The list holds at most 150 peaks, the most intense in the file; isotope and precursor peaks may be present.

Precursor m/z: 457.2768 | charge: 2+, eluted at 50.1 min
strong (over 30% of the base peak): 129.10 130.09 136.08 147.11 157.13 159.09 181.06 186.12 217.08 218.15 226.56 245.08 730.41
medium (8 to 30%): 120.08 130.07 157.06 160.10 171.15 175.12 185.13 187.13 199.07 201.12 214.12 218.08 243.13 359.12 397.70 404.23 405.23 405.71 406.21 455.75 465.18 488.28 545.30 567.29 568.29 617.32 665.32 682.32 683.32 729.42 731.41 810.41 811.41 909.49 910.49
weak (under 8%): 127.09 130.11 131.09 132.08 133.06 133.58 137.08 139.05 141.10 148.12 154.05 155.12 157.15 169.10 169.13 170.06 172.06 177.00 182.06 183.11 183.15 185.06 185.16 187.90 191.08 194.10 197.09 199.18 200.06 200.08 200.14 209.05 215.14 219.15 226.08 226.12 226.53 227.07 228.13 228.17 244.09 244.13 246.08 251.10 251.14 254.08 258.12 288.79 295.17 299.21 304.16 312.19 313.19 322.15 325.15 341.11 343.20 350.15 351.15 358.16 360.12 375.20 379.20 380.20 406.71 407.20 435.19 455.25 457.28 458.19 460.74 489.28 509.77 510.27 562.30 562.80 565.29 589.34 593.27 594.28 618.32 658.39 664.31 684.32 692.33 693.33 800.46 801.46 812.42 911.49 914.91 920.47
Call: IAALGALER (good, 85%)
Modified residues: none | Error: -0.2 ppm | Matched intensity: 10% | Bonds covered: 7 of 8 | Protein match: D-Lysine 5,6-aminomutase alpha subunit (Ferpe_0545, H9UAZ0) | Location: 248-256 | Specificity: one end was not made by the enzyme
Peak annotations:
157.13 a2+
175.12 y1+
185.13 b2+
228.17 a3+
304.16 y2+
457.28 p++
488.28 y4+
489.28 y4+ M+1
545.30 y5+
658.39 y6+
729.42 y7+
800.46 y8+
801.46 y8+ M+1

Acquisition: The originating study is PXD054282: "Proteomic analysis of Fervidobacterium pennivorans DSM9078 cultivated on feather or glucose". Material from Fervidobacterium pennivorans DSM 9078 was analysed. The sample: strain: DSM 9078; genome: CP003260. The enzyme used for digestion was trypsin. Spectra were acquired on Orbitrap Exploris 480.